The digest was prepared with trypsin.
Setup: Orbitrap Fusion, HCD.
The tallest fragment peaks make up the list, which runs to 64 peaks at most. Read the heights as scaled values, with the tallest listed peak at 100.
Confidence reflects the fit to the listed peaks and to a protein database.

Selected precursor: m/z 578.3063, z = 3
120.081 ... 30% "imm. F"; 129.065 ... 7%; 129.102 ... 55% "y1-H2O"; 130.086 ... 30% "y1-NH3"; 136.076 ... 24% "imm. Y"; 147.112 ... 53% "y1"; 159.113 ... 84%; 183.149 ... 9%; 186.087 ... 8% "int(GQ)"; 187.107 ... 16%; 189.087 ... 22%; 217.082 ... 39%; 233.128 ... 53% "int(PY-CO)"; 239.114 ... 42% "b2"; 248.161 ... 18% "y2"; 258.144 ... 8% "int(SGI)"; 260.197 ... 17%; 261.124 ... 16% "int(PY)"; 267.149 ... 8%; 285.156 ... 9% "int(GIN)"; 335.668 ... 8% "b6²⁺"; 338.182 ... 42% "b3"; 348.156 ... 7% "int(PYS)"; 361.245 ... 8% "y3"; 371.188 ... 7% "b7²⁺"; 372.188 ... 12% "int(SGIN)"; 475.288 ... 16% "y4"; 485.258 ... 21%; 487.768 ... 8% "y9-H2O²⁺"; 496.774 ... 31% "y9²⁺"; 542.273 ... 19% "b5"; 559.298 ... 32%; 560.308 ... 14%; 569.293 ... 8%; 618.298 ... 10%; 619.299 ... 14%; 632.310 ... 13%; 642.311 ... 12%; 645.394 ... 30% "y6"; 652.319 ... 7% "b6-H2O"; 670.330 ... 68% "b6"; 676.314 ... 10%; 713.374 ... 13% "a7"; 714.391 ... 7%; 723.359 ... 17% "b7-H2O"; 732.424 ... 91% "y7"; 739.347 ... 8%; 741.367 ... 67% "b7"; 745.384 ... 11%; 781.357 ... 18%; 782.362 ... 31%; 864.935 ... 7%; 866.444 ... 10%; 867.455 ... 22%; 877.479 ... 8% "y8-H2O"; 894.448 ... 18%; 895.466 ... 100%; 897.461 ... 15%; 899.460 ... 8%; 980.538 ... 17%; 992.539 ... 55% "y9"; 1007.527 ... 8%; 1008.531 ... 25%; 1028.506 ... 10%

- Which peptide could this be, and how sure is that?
  THVFGQAPYSGINITK
Est. probability: 0.99

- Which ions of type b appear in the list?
  b2, b3, b5, b6 and b7.

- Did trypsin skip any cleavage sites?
  No missed sites.